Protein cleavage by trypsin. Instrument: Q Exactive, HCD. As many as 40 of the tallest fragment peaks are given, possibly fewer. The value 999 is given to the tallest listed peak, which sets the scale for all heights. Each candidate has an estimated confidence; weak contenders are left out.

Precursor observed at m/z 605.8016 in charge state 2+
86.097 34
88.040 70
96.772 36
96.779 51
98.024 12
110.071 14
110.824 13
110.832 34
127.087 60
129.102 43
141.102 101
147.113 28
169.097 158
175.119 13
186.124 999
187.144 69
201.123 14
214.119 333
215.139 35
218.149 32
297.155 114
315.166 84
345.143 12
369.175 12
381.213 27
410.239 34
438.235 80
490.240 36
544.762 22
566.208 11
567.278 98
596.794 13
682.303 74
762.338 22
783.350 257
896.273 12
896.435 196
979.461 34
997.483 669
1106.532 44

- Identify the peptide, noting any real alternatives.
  {"NVTLTDEGYAK": 0.99}

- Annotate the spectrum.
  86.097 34 immonium L/I
88.040 70 immonium D
96.772 36 none
96.779 51 none
98.024 12 none
110.071 14 none
110.824 13 none
110.832 34 none
127.087 60 none
129.102 43 y1-18
141.102 101 none
147.113 28 y1
169.097 158 none
175.119 13 none
186.124 999 a2
187.144 69 TL-28 internal
201.123 14 y2-17
214.119 333 b2
215.139 35 TL internal
218.149 32 y2
297.155 114 b3-18
315.166 84 b3
345.143 12 none
369.175 12 none
381.213 27 y3
410.239 34 b4-18
438.235 80 y4
490.240 36 y9-18(2+)
544.762 22 none
566.208 11 none
567.278 98 y5
596.794 13 precursor-18(2+)
682.303 74 y6
762.338 22 none
783.350 257 y7
896.273 12 none
896.435 196 y8
979.461 34 none
997.483 669 y9
1106.532 44 none

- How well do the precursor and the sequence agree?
  Against the calculated m/z of 605.8011, the error is +0.8 ppm.

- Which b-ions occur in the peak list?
  b2 and b3.

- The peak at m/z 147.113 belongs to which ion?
  mz=147.113; ion=y1; description=the last residue (K), charge 1+

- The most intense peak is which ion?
  The ion a2 gives the peak at m/z 186.124; it corresponds to the first 2 residues (NV), charge 1+, minus CO.